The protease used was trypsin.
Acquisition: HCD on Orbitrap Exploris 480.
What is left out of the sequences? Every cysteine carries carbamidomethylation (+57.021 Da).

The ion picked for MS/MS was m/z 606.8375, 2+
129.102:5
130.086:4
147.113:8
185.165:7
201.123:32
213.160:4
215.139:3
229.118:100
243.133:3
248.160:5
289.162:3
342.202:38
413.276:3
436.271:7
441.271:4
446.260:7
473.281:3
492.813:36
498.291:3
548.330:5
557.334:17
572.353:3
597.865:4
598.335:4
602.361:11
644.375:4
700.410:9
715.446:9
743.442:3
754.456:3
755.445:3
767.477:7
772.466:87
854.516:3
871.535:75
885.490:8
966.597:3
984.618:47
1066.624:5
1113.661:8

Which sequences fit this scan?
LDVGQGAVAIGGR
Match confidence: 99%
Alternative assignments: n/a

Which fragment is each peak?
a_2 = 201.12, b_2 = 229.12, y_3 = 289.16, y_5 = 473.28, y_6 = 572.35, y_8 = 700.41, y_10 = 885.49

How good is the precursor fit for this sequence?
The calculated value is m/z 606.8384, and the resulting error is -1.5 ppm.

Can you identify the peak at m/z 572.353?
m/z 572.353 is labelled y_6, which refers to the last 6 residues (VAIGGR), charge 1+.

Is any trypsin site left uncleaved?
No missed cleavages.